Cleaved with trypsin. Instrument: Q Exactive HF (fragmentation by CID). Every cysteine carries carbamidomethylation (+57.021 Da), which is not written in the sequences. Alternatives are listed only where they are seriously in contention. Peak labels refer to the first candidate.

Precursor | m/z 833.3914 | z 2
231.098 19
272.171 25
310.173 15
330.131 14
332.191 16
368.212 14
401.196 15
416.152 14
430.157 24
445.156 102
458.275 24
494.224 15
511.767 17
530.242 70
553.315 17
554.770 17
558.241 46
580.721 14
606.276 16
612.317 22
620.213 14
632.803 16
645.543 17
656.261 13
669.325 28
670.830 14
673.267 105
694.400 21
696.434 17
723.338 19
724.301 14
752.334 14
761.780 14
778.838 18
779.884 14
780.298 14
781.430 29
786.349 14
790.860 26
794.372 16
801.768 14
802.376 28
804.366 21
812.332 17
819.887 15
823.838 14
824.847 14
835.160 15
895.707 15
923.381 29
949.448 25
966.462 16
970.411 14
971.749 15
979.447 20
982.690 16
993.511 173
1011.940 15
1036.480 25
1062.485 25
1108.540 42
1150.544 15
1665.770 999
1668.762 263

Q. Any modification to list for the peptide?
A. Reportable modification: yes; deamidation on N8.

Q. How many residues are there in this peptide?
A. Number of residues: 15.

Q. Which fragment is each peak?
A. 272.171 -> y2; 330.131 -> b3; 445.156 -> b4; 458.275 -> y4; 530.242 -> a5; 554.770 -> y10 2+; 558.241 -> b5; 673.267 -> b6; 694.400 -> y6; 781.430 -> y7; 993.511 -> y9; 1108.540 -> y10; 1665.770 -> precursor

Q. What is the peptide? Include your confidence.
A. AEEDIDPN[Deamidated]SVHSVPR
Match confidence: fairly confident, 95%
Not ruled out: none

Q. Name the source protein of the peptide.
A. Fibulin-2 (Fbln2, P37889), residues 407 to 421.

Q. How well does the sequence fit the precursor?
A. Theory gives m/z 833.3894; the error is then +2.4 ppm.